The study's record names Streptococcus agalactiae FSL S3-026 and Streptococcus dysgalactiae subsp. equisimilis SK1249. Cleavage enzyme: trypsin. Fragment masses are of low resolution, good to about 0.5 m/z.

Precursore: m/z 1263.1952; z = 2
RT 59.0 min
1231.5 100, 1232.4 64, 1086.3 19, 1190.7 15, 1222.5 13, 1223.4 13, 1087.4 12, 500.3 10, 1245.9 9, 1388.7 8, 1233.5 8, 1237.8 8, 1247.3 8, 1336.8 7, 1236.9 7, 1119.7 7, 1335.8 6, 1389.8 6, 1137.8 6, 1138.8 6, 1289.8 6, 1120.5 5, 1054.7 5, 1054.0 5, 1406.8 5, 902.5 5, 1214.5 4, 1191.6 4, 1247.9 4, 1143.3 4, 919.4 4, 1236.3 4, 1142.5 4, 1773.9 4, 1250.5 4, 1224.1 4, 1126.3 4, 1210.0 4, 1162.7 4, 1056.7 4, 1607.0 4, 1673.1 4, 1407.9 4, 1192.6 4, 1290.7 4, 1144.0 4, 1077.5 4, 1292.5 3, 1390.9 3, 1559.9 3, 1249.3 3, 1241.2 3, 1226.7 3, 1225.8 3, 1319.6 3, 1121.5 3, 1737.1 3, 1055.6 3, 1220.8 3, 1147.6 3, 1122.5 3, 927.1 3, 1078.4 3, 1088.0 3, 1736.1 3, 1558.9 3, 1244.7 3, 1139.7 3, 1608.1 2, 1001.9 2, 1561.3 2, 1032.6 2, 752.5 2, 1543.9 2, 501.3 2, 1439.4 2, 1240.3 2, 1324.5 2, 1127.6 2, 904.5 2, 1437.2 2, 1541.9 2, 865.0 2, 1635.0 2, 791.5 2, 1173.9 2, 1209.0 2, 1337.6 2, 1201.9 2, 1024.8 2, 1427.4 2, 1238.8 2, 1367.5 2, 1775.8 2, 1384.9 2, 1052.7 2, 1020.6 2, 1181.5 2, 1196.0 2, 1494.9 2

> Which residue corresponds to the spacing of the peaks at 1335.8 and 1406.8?
Measured gap 71.0 versus residue mass 71.0: a match to alanine (A).

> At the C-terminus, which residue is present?
K, that is, lysine.

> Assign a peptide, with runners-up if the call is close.
LKIPSNVTNGIVVASIQSGM[Oxidation]PAQGK
Confidence in the match: near certain
Not ruled out: none

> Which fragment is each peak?
500.3 → y5
501.3 → y5 iso1
752.5 → b7
791.5 → y8
902.5 → y9-NH3
1024.8 → b10
1032.6 → y10
1086.3 → y22++
1137.8 → b11
1190.7 → y12
1191.6 → y12 iso1
1236.9 → b12
1289.8 → y13
1290.7 → y13 iso1
1335.8 → b13
1388.7 → y14
1406.8 → b14
1407.9 → b14 iso1
1541.9 → y16-NH3
1558.9 → y16
1607.0 → b16
1608.1 → b16 iso1
1773.9 → y18

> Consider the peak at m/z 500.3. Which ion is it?
The identity of the m/z 500.3 peak is y5: the last 5 residues (PAQGK), charge 1+.

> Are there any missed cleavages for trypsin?
Cleavage did not occur after K2; the total is 1.

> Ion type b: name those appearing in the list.
b7, b10, b11, b12, b13, b14 and b16.